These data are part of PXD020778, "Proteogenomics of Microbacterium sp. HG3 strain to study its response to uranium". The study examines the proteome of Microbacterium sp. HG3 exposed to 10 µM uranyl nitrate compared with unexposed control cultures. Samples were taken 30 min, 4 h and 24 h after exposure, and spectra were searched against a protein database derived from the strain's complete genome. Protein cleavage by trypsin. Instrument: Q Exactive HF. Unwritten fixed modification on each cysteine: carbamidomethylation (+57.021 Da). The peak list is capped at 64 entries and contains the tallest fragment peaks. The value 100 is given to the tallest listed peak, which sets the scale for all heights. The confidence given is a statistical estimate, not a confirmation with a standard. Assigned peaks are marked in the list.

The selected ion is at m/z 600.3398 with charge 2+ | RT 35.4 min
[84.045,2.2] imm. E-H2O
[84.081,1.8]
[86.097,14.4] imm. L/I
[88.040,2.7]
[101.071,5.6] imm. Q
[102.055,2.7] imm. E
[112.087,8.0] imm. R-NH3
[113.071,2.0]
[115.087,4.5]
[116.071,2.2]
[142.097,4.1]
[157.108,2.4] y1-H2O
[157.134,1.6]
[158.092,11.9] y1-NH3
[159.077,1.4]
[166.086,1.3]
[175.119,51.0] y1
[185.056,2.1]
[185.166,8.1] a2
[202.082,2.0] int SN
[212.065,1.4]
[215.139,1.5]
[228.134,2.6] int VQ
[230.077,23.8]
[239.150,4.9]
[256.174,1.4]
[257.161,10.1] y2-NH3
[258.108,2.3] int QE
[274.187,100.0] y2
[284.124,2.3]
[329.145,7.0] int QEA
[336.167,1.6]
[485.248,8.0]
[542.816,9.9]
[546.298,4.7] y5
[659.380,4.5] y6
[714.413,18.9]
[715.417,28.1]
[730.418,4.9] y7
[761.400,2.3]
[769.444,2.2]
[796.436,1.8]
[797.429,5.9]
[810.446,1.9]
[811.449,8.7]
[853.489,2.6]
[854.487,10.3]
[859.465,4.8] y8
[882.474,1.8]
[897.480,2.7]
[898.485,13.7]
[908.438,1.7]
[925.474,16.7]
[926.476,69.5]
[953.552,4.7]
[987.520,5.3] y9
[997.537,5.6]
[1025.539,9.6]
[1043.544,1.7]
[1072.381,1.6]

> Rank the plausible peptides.
1. IVQEALSNAVR [0.99]

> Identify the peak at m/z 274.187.
That's y2 at m/z 274.187, in other words the last 2 residues (VR), charge 1+.

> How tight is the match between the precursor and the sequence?
The m/z calculates to 600.3408, so the error is -1.6 ppm.

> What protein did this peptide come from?
histidine kinase (F6W70_09310, A0AAD4A0F2, Microbacterium maritypicum), residues 321 to 331 (shared; other genes: 3).